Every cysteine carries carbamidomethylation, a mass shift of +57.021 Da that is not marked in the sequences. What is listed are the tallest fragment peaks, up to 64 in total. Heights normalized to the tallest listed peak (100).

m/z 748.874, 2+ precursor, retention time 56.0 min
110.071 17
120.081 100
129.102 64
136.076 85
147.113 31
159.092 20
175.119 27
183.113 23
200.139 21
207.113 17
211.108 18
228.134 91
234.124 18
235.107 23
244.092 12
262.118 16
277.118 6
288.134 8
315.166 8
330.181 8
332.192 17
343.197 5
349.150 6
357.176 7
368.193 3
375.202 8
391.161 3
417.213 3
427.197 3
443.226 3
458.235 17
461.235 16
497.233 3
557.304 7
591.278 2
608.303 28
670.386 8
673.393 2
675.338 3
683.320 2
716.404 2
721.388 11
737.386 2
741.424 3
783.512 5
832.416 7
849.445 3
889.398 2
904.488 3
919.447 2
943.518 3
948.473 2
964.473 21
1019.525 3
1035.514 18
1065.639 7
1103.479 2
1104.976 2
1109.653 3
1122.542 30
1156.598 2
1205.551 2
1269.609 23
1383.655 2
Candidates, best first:
- INFSADQIFENAK [strong, 90%]
PTMs: none; Monoisotopic mass: 1495.7307 Da; Measured neutral mass: 1495.733 Da
Annotation: 120.081 [immonium F], 129.102 [y1-H2O], 147.113 [y1], 200.139 [a2], 207.113 [FS-CO internal], 211.108 [b2-NH3], 228.134 [b2], 234.124 [NF-CO internal], 235.107 [FS internal], 244.092 [DQ internal], 262.118 [NF internal], 277.118 [FE internal], 315.166 [y3-NH3], 332.192 [y3], 349.150 [NFS internal], 357.176 [DQI internal], 375.202 [b3], 391.161 [FEN internal], 443.226 [y4-H2O], 461.235 [y4], 591.278 [y5-NH3], 608.303 [y5], 683.320 [y12-H2O++], 721.388 [y6], 832.416 [y7-NH3], 849.445 [y7], 964.473 [y8], 1035.514 [y9], 1122.542 [y10], 1269.609 [y11], 1383.655 [y12]

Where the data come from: Peptides were produced with trypsin as the protease. Spectrometer: Q Exactive HF.